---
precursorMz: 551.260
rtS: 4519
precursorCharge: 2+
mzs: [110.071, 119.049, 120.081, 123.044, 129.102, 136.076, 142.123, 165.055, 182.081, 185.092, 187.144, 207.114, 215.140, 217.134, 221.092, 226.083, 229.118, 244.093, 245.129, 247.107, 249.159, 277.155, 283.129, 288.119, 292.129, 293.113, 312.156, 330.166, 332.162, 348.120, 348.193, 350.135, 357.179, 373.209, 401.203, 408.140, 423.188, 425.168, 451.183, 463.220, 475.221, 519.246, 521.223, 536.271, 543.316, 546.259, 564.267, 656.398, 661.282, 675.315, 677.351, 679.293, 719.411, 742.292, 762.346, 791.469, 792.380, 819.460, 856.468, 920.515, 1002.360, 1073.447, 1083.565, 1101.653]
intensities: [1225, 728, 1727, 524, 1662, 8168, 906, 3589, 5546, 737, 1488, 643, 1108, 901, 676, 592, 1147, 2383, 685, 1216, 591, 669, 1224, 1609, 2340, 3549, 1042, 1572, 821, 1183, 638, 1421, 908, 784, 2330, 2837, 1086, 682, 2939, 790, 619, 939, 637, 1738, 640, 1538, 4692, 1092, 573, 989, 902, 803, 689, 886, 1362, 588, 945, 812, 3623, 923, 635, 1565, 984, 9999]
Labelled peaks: 136.076 = imm(Y), 182.081 = y(1)+, 187.144 = a(2)+, 215.140 = b(2)+, 288.119 = int. TDA, 292.129 = y(2)-H2O+, 293.113 = y(2)-NH3+, 312.156 = b(3)-H2O+, 330.166 = b(3)+, 348.193 = int. AYL, 350.135 = int. DAY, 357.179 = int. LDQ, 373.209 = a(4)+, 401.203 = b(4)+, 408.140 = y(3)-NH3+, 425.168 = y(3)+, 451.183 = int. TDAY, 463.220 = int. DAYL, 521.223 = y(4)-NH3+, 536.271 = a(5)+, 546.259 = b(5)-H2O+, 564.267 = b(5)+, 677.351 = b(6)+, 792.380 = b(7)+
Candidate: ITDAYLDQY (confidence 99%)
Modifications: none
Share of listed intensity explained: 49%
Bonds covered: 7 of 8
Source protein: Pre-mRNA-processing-splicing factor 8 (PRPF8, Q6P2Q9)
Location: 917-925
Species: Homo sapiens
Neutral mass: 1100.505 Da
Order not fixed by the main ion series: I1-T2

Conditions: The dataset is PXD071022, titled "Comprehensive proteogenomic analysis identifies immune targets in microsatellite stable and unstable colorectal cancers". Species: Homo sapiens. The sample: material: primary tumor tissue (colon); clinical group: colorectal adenocarcinoma; extract: HLA class I peptides (W6/32 immunoprecipitation). Was there a digestion step? No, the peptides were measured without protease treatment. Data acquired on Orbitrap Ascend.